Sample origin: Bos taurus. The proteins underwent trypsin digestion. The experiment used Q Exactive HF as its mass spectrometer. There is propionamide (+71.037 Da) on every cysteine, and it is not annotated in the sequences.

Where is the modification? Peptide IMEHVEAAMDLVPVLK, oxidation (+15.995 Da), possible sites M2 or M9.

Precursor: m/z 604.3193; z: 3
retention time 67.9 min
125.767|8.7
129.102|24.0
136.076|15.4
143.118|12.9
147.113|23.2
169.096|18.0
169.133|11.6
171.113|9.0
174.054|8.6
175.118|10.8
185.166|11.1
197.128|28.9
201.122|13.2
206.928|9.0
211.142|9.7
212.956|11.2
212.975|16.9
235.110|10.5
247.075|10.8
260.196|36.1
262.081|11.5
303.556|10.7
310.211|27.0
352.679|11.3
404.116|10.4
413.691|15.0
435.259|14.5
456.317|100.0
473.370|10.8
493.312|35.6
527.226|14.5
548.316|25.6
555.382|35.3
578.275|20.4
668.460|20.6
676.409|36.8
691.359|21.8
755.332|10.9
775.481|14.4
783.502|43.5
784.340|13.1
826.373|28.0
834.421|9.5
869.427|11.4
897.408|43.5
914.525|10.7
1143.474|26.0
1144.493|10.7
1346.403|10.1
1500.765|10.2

IM(ox)EHVEAAMDLVPVLK, modified at M2. A modification at M2 accounts for b7(2+) at 413.691, b7 at 826.373 and b8 at 897.408, whereas one at M9 does not.

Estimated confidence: confident, 99%
Fragment ions:
ion	m/z
y1-18	129.102
y1	147.113
b2-64	197.128
internal MD	247.075
y2	260.196
internal LVP	310.211
b7(2+)	413.691
y4	456.317
b4	527.226
y5	555.382
y6	668.460
b6	755.332
y7	783.502
b7	826.373
b8	897.408
y8	914.525
b10	1143.474